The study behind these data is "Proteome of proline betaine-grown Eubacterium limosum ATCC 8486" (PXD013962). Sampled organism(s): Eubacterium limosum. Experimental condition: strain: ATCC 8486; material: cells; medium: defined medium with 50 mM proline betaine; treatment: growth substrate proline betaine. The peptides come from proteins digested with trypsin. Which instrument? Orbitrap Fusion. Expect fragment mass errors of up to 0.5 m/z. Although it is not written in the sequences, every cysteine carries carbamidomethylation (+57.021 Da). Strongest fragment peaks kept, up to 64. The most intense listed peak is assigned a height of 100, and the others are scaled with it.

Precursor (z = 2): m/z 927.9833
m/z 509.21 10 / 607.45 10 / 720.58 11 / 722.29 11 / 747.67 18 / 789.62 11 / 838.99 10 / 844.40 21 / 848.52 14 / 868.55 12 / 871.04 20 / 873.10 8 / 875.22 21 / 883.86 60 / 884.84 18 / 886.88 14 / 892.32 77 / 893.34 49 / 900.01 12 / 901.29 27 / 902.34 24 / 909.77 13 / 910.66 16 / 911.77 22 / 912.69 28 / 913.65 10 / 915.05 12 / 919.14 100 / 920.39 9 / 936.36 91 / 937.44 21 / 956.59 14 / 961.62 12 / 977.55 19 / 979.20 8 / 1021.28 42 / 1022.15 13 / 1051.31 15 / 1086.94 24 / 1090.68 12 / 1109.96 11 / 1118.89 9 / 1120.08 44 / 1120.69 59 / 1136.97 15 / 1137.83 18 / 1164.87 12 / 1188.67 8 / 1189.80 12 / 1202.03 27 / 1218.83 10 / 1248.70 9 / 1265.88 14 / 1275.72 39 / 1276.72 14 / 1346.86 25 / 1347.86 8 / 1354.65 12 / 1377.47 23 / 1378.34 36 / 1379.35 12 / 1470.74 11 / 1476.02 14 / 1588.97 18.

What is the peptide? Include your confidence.
EHLEAGQELQIFEAIK
Certainty: very high

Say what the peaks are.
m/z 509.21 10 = b4 / 607.45 10 = y5 / 720.58 11 = y6 / 722.29 11 = unknown / 747.67 18 = unknown / 789.62 11 = unknown / 838.99 10 = unknown / 844.40 21 = unknown / 848.52 14 = y7 / 868.55 12 = unknown / 871.04 20 = unknown / 873.10 8 = unknown / 875.22 21 = unknown / 883.86 60 = unknown / 884.84 18 = unknown / 886.88 14 = unknown / 892.32 77 = unknown / 893.34 49 = unknown / 900.01 12 = unknown / 901.29 27 = unknown / 902.34 24 = unknown / 909.77 13 = unknown / 910.66 16 = unknown / 911.77 22 = unknown / 912.69 28 = unknown / 913.65 10 = unknown / 915.05 12 = unknown / 919.14 100 = prec-H2O++ / 920.39 9 = unknown / 936.36 91 = unknown / 937.44 21 = unknown / 956.59 14 = unknown / 961.62 12 = y8 / 977.55 19 = unknown / 979.20 8 = unknown / 1021.28 42 = unknown / 1022.15 13 = unknown / 1051.31 15 = unknown / 1086.94 24 = unknown / 1090.68 12 = y9 / 1109.96 11 = unknown / 1118.89 9 = unknown / 1120.08 44 = unknown / 1120.69 59 = unknown / 1136.97 15 = unknown / 1137.83 18 = unknown / 1164.87 12 = unknown / 1188.67 8 = unknown / 1189.80 12 = unknown / 1202.03 27 = unknown / 1218.83 10 = y10 / 1248.70 9 = b11 / 1265.88 14 = unknown / 1275.72 39 = y11 / 1276.72 14 = y11 isotope / 1346.86 25 = y12 / 1347.86 8 = y12 isotope / 1354.65 12 = unknown / 1377.47 23 = unknown / 1378.34 36 = unknown / 1379.35 12 = unknown / 1470.74 11 = unknown / 1476.02 14 = y13 / 1588.97 18 = y14.